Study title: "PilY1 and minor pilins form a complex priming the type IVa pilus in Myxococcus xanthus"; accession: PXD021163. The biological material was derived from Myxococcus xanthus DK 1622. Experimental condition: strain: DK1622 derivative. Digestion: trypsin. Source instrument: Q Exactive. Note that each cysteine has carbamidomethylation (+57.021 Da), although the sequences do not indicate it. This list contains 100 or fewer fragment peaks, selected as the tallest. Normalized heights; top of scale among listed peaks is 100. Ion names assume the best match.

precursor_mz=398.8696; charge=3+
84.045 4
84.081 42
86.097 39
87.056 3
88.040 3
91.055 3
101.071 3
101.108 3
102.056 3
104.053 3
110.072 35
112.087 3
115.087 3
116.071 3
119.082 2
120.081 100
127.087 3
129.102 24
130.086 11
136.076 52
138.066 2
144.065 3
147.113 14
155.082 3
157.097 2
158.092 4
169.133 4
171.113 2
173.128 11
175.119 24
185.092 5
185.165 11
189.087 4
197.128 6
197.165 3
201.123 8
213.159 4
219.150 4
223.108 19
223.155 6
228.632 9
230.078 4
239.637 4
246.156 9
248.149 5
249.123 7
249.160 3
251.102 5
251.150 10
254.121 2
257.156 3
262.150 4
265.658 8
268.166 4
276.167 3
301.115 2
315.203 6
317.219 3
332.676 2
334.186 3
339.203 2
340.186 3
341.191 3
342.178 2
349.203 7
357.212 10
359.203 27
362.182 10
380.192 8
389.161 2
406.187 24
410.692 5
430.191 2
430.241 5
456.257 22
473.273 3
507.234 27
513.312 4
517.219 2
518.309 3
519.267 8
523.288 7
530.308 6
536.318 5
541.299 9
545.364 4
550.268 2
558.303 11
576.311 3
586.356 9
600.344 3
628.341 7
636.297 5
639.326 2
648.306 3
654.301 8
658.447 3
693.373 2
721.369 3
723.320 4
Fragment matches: y1 +R at 175.119, y2 +A at 246.156, y3 +C at 406.187, y4 +T at 507.234, y4 2+ at 254.121, y5 +F at 654.301, b3 +KLD at 357.212, b5 +PS at 541.299, y1-NH3 at 158.092, y3-NH3 at 389.161, y5-H2O at 636.297, y6-H2O at 723.320, y7-H2O 2+ at 410.692, b3-H2O at 339.203, b3-NH3 at 340.186, b5-H2O at 523.288, b5-H2O 2+ at 262.150, a1 at 101.108, imm(K-NH3) at 84.081, imm(L/I) at 86.097, imm(D) at 88.040, imm(R-NH3) at 112.087, imm(F) at 120.081
Best match: KLDPSFTCAR
P(correct): 0.99
Modifications: only the fixed ones
Theoretical neutral mass: 1193.5863 Da
Precursor mass error: +0.6 ppm
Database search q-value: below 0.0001
Protein match: Type I phosphodiesterase/nucleotide pyrophosphatase family protein (MXAN_4303, Q1D4E5)
Protein positions: 96-105
Order not fixed by the main ion series: K1-D3, P4-S5